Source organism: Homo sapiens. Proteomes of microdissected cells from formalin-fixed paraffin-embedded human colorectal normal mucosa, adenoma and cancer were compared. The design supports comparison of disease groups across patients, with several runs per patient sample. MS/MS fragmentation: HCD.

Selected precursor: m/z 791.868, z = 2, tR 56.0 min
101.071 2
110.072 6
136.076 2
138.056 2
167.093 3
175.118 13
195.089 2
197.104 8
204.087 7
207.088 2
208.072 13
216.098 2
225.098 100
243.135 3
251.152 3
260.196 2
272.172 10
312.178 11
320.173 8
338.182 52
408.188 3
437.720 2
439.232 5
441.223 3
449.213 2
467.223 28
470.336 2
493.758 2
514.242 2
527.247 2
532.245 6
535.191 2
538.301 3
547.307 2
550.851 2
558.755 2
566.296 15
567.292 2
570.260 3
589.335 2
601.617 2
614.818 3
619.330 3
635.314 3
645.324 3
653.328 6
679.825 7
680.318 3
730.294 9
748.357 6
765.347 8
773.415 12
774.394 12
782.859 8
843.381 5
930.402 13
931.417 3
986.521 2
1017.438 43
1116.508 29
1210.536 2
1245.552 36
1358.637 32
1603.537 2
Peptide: SHLEVSSLC(cam)EEHR, probability 0.99
Molecular formula: C64H103N21O24S; Share of listed intensity explained: 79%; Protein match: Mucin-2 (MUC2, Q02817); Location: 313-325; Species: Homo sapiens; Observed mass: 1581.721 Da; Stretches of unproven order: none
Ion assignments:
110.07,imm. H
175.12,y1
197.10,a2
207.09,b2-H2O
225.10,b2
243.14,int. LE
251.15,int. HL
312.18,y2
320.17,b3-H2O
338.18,b3
439.23,a4
441.22,y3
449.21,b4-H2O
467.22,b4
538.30,a5
558.76,y9(2+)
566.30,b5
570.26,y4
635.31,b6-H2O
653.33,b6
679.83,y11(2+)
730.29,y5
748.36,y12(2+)
782.86,p-H2O(2+)
843.38,y6
930.40,y7
1017.44,y8
1116.51,y9
1245.55,y10
1358.64,y11